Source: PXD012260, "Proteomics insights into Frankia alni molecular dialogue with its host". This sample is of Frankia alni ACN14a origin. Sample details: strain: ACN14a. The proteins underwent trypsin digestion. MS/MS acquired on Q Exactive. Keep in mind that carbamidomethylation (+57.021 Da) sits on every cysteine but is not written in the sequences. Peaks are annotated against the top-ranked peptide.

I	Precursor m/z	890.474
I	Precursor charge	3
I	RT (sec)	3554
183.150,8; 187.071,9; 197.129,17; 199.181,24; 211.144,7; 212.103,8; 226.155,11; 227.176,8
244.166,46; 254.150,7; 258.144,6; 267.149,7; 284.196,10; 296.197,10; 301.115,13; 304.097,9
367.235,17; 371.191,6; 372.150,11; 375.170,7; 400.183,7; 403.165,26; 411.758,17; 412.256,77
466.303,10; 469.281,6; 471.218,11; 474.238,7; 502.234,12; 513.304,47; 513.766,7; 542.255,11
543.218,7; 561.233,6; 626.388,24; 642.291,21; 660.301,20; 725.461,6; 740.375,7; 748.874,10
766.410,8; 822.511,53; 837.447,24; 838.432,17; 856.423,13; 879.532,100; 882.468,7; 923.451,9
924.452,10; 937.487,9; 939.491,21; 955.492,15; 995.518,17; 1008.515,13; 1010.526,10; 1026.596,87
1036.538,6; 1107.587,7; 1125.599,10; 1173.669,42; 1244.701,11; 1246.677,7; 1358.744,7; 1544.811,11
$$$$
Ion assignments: [(244.166, "y2+"), (412.256, "y4+"), (513.304, "y5+"), (626.388, "y6+"), (725.461, "y7+"), (822.511, "y8+"), (411.758, "y8++"), (879.532, "y9+"), (1026.596, "y10+"), (1173.669, "y11+"), (1244.701, "y12+"), (1358.744, "y13+"), (1544.811, "y15+"), (403.165, "b4+"), (502.234, "b5+"), (660.301, "b7+"), (856.423, "b9+"), (955.492, "b10+"), (1125.599, "b12+"), (226.155, "y2-H2O+"), (642.291, "b7-H2O+"), (937.487, "b10-H2O+"), (1008.515, "b11-H2O+"), (1107.587, "b12-H2O+"), (375.170, "a4+"), (474.238, "a5+"), (187.071, "int GE"), (197.129, "int PV"), (254.150, "int GPV"), (258.144, "int VGT"), (296.197, "int PVV"), (301.115, "int GEN"), (304.097, "int GMD"), (367.235, "int PVVA"), (372.150, "int GENA"), (400.183, "int VGEN"), (466.303, "int PVVAV")]
Top candidate: VGMDVGTPVVAVGENAFFGPVITPAPK
Conf.: secure, 99%
PTMs: none
Monoisotopic mass: 2668.3935 Da
Cleavages seen: 17 of 26
Source protein: DSBA-like thioredoxin domain-containing protein (FRAAL1861, Q0RPM0)
Protein positions: 163-189
Order not fixed by the main ion series: V1-D4, G6-T7, P8-V9, A11-V12, G13-E14, P24-A25, P26-K27